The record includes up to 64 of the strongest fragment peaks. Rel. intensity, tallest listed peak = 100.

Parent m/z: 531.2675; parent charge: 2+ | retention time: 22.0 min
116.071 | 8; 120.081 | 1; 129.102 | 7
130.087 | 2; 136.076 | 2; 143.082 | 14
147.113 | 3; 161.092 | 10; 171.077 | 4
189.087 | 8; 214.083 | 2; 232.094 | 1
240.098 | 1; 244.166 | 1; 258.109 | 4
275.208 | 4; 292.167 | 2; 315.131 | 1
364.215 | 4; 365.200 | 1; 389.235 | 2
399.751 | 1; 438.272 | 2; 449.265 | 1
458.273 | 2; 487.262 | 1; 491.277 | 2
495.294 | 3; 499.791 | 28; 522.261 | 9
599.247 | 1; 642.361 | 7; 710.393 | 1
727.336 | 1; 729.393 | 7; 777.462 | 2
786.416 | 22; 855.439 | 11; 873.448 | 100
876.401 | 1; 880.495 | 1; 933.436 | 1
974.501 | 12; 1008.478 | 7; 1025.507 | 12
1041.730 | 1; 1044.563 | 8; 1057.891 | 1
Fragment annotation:
ion	m/z
imm(F)	120.081
y1-H2O+	129.102
y1-NH3+	130.087
imm(Y)	136.076
y1+	147.113
a2+	161.092
b2-H2O+	171.077
b2+	189.087
int. SGS-H2O	214.083
int. SGS	232.094
b3-H2O+	258.109
y2+	275.208
int. YK	292.167
b4-H2O+	315.131
y6++	365.200
y3+	438.272
y4+	495.294
precursor-H2O++	522.261
y5+	642.361
y6+	729.393
y7+	786.416
y8-H2O+	855.439
y8+	873.448
y9+	974.501
Candidate: STSGSFGYKK, confident, 99%
PTMs: none
Molecular formula: C47H72N12O16
Calculated mass: 1060.5189 Da
Matched intensity: 68%
Cleavages seen: 9 of 9
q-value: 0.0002
Protein match: Neuron navigator 1 (NAV1, Q8NEY1)
Precursor neutral mass: 1060.520 Da
Residues the ladder does not order: none

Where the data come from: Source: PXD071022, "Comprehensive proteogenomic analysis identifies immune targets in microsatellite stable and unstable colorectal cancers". The sample is from Homo sapiens. Experimental condition: material: primary tumor tissue (colon); clinical group: gastrointestinal stromal tumor; extract: HLA class I peptides (W6/32 immunoprecipitation). Proteolytic digestion was not part of the sample preparation. Data acquired on Orbitrap Ascend.